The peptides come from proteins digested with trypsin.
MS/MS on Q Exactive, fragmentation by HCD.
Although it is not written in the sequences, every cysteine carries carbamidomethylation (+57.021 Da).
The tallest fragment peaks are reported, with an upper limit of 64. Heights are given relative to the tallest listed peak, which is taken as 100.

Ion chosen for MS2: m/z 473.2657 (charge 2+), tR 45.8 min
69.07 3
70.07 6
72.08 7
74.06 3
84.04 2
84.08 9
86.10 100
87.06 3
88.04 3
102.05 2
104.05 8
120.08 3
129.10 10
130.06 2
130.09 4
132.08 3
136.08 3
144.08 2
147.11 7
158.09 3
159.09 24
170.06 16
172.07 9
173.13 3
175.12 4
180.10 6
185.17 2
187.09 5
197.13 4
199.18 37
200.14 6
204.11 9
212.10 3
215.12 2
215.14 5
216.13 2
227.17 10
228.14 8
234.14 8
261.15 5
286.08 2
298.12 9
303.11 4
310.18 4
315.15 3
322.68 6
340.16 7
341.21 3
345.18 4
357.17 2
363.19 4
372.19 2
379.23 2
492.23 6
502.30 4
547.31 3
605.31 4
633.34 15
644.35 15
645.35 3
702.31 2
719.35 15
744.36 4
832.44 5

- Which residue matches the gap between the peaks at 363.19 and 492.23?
  Gap 129.04: glutamate (E), residue mass 129.04.

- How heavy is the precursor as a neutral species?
  944.517 Da [(m/z − 1.00728) × 2].

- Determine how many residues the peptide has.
  Number of residues: 8.

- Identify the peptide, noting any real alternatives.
  ILNIEESK
Confidence: firm, 99%
Other contenders: nothing close

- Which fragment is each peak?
  E-H2O immonium = 84.04 | K-NH3 immonium = 84.08 | L/I immonium = 86.10 | N immonium = 87.06 | E immonium = 102.05 | y1-H2O = 129.10 | y1-NH3 = 130.09 | y1 = 147.11 | a2 = 199.18 | internal LN-CO = 200.14 | y2-H2O = 216.13 | b2 = 227.17 | internal LN = 228.14 | y2 = 234.14 | b3 = 341.21 | y3-H2O = 345.18 | internal NIE = 357.17 | y3 = 363.19 | y4 = 492.23 | y5 = 605.31 | y6 = 719.35 | y7 = 832.44

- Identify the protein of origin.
  Mitochondrial import inner membrane translocase subunit TIM16 (PAM16, P42949), residues 61 to 68.

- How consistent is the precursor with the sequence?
  The calculated m/z comes out at 473.2662, for an error of -1.1 ppm.

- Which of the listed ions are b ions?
  b2 and b3.

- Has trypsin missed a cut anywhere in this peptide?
  No site was missed.